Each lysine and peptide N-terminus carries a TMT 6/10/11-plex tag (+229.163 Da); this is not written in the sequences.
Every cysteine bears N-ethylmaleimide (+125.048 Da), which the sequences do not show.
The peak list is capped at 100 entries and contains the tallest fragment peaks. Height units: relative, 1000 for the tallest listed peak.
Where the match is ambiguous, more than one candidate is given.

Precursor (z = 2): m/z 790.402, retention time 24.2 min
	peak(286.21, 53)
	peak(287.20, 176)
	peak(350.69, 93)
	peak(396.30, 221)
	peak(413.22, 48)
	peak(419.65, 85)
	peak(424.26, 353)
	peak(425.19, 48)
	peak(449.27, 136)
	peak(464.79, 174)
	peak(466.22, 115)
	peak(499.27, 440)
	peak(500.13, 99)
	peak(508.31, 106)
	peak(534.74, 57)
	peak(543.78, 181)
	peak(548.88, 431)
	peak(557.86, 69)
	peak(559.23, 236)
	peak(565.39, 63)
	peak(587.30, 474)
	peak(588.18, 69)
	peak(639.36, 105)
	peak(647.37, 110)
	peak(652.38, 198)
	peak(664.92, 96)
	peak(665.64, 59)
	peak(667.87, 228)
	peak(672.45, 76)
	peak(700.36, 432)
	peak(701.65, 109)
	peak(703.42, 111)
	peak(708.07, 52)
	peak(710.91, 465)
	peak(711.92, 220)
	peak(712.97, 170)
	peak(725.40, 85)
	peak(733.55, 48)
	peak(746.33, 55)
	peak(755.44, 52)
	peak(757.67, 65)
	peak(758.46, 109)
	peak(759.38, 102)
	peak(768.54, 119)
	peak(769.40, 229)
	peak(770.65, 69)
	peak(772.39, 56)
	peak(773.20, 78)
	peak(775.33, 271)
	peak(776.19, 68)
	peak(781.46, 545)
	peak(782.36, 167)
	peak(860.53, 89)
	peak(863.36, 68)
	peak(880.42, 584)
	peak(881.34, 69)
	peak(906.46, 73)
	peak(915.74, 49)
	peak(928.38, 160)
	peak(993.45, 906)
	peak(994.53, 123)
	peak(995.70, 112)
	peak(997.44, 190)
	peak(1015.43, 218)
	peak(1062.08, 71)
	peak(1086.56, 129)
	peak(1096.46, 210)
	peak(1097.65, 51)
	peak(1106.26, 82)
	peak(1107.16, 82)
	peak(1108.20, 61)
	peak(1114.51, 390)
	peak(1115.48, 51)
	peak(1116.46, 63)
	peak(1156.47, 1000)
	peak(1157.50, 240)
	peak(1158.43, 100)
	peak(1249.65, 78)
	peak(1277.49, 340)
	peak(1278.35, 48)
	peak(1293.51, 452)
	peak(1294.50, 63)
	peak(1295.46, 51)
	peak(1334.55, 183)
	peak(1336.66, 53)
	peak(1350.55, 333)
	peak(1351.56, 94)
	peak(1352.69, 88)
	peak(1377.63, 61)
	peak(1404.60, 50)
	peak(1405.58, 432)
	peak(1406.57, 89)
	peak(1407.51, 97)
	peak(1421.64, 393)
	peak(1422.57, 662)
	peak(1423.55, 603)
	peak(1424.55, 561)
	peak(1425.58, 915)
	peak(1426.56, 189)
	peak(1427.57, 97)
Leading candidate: GHYLCSVYGAR
ID confidence: 0.99
Competing matches: none close
Mods: only the fixed ones
Molecular formula: C68[13C]4H107N18[15N]O19S
Theoretical neutral mass: 1578.7816 Da
Protein match: Dehydrogenase/reductase SDR family member 1 (Dhrs1, Q99L04)
Protein positions: 126-136
Species: Mus musculus
Residues whose order the peaks leave open: none
Fragment ions: 466.22 = y4 | 565.39 = y5 | 652.38 = y6 | 880.42 = y7 | 993.45 = y8 | 1156.47 = y9 | 1293.51 = y10 | 647.37 = y10^2 | 287.20 = b1 | 424.26 = b2 | 587.30 = b3 | 700.36 = b4 | 928.38 = b5 | 464.79 = b5^2 | 1015.43 = b6 | 508.31 = b6^2 | 1114.51 = b7 | 1277.49 = b8 | 1334.55 = b9 | 667.87 = b9^2 | 1405.58 = b10 | 703.42 = b10^2 | 286.21 = y3-NH3 | 449.27 = y4-NH3 | 863.36 = y7-NH3 | 997.44 = b6-H2O | 1096.46 = b7-H2O | 396.30 = a2 | 559.23 = a3 | 672.45 = a4 | 1086.56 = a7 | 1249.65 = a8 | 1377.63 = a10 | 781.46 = parent-H2O^2 | 425.19 = b2+i | 588.18 = b3+i | 881.34 = y7+i | 994.53 = y8+i | 1097.65 = b7-H2O+i | 1115.48 = b7+i | 1157.50 = y9+i | 1278.35 = b8+i | 1294.50 = y10+i | 1406.57 = b10+i

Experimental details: Sample species: Mus musculus. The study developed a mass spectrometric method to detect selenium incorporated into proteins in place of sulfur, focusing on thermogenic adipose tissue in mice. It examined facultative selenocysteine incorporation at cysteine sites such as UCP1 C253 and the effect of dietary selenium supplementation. The enzyme used for digestion was trypsin. Instrument and fragmentation method: LTQ Orbitrap Velos, CID. Fragment m/z values are accurate only to about 0.5.